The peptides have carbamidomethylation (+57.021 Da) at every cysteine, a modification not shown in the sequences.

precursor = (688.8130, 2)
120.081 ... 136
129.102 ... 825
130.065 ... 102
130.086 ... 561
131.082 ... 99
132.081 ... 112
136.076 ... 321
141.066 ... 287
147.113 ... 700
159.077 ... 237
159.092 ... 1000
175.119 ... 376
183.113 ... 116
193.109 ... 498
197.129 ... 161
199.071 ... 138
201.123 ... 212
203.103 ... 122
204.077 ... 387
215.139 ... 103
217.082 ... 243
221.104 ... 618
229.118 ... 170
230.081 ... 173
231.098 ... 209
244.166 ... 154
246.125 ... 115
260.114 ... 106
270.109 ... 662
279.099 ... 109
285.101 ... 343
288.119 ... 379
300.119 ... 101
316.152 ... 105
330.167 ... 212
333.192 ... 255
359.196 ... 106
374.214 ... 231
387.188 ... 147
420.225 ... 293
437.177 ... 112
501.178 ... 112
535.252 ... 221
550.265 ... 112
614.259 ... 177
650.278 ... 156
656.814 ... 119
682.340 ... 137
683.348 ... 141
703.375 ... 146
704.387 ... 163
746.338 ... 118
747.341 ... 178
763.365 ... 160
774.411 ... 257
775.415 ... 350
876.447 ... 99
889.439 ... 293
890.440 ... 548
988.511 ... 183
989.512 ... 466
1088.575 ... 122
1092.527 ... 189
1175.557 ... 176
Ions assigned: 159.092: W immonium, 129.102: y1-H2O, 147.113: y1, 221.104: b2-CH4SO, 130.086: y1-NH3, 285.101: b2, 420.225: y3, 333.192: y2, 535.252: y4, 330.167: int SEI, 1092.527: y9, 614.259: b5, 1175.557: y10-CH4SO, 763.365: y6, 650.278: y5, 656.814: prec-CH4SO²⁺, 746.338: y6-NH3, 550.265: b5-CH4SO, 501.178: b4, 437.177: b4-CH4SO, 876.447: y7
Best candidate: HM[Oxidation]SEILDDSWK
Match confidence: confident, 99%
Modified residues: oxidation on M2 | Molecular formula: C59H89N15O21S | Precursor mass error: +2.6 ppm | Explained intensity: 41% | Backbone bonds with an ion: 8 of 10 | Protein: SPFH domain-containing protein (TDE_2485, Q73JS5) | Order taken from the database: H1-M2, S3-E4

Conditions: The sample under study is from Treponema denticola ATCC 35405. Sample conditions: strain: ATCC 35405. The proteins had been digested by trypsin. The spectra come from Q Exactive, and fragmentation was by HCD.